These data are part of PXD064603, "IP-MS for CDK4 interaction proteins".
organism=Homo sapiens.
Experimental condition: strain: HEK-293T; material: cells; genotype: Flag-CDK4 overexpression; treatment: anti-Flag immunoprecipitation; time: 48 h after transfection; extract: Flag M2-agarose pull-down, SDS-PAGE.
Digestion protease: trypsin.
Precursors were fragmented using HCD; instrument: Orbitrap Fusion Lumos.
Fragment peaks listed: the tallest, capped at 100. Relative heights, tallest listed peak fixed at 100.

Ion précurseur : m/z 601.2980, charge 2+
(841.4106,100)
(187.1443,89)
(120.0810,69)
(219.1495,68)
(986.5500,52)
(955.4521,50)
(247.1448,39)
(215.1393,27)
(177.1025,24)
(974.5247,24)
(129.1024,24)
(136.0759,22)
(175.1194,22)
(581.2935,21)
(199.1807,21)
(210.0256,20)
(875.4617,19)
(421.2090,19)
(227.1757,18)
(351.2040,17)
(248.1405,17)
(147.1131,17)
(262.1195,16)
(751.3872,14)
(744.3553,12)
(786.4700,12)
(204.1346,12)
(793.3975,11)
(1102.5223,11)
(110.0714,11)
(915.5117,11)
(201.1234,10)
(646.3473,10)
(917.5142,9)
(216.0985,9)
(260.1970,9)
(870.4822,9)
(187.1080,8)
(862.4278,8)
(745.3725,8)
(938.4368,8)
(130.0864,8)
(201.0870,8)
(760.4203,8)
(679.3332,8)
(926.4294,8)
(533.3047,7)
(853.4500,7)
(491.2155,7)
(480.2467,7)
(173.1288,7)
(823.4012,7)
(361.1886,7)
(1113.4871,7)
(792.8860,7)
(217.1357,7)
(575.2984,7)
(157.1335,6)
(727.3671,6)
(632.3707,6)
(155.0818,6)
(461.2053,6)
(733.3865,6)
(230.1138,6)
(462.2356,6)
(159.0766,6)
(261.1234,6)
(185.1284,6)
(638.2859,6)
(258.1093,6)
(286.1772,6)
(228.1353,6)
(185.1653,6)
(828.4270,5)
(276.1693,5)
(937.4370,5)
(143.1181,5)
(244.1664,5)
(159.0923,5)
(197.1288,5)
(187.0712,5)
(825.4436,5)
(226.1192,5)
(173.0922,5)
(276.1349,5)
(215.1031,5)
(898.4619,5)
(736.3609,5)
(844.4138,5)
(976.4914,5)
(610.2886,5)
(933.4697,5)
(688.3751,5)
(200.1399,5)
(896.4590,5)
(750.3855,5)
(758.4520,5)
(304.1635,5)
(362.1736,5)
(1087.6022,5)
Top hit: VFNPYTE[+57.0215]FK - 0.50; else something unlisted - 0.50
Measured neutral mass: 1200.581 Da
Marked peaks:
y1	147.1131
y3	480.2467
y4	581.2935
y5	744.3553
y6	841.4106
y6^2	421.2090
y7	955.4521
y8	1102.5223
b2	247.1448
b3	361.1886
y1-H2O	129.1024
y1-NH3	130.0864
y2-H2O	276.1693
y3-H2O	462.2356
y6-H2O	823.4012
y7-H2O	937.4370
a2	219.1495
int(PYT)	362.1736
imm F	120.0810
imm Y	136.0759